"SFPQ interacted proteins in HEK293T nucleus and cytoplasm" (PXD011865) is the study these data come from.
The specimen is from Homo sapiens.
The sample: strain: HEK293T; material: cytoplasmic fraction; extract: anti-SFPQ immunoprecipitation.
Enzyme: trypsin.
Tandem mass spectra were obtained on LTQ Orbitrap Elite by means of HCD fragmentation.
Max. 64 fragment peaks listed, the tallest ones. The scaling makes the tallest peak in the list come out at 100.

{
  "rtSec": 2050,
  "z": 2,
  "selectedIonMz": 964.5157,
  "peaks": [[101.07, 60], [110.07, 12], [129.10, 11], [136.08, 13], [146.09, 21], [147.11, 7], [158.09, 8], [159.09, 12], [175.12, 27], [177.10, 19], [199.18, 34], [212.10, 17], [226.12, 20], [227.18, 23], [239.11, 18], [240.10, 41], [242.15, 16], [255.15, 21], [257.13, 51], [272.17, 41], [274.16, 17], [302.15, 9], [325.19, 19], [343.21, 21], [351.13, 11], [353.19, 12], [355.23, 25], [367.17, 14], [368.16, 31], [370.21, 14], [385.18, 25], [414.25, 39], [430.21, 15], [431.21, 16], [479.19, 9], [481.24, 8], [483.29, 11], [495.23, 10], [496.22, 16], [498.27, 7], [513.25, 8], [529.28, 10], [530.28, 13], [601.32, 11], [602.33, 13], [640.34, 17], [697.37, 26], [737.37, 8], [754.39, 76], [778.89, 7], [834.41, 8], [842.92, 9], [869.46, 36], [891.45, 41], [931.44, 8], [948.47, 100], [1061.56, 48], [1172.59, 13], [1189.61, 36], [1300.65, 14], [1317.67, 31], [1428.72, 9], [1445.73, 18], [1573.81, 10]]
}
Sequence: LLQQQQQLGHGGPEAAPR
Estimated probability: 0.99
PTMs: none; Calculated mass: 1927.0024 Da; Precursor error: +7.5 ppm; Intensity explained: 66%; Bonds covered: 15 of 17; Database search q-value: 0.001; Protein's organism: Homo sapiens; Order not shown by the fragments: P13-E14
Annotation: 948.47 -> y10, 754.39 -> y8, 101.07 -> Q immonium, 257.13 -> int QQ, 1061.56 -> y11, 272.17 -> y2, 891.45 -> y9, 414.25 -> y4, 1189.61 -> y12, 199.18 -> a2, 1317.67 -> y13, 175.12 -> y1, 697.37 -> y7, 355.23 -> b3, 385.18 -> int QQQ, 227.18 -> b2, 255.15 -> y2-17, 343.21 -> y3, 1445.73 -> y14, 640.34 -> y6, 212.10 -> int GGP, 242.15 -> int LQ, 370.21 -> int LQQ, 1300.65 -> y13-17, 1172.59 -> y12-17, 110.07 -> H immonium, 483.29 -> b4, 842.92 -> y16-17^2, 158.09 -> y1-17, 513.25 -> int QQQQ, 931.44 -> y10-17, 498.27 -> int LQQQ, 778.89 -> y15-17^2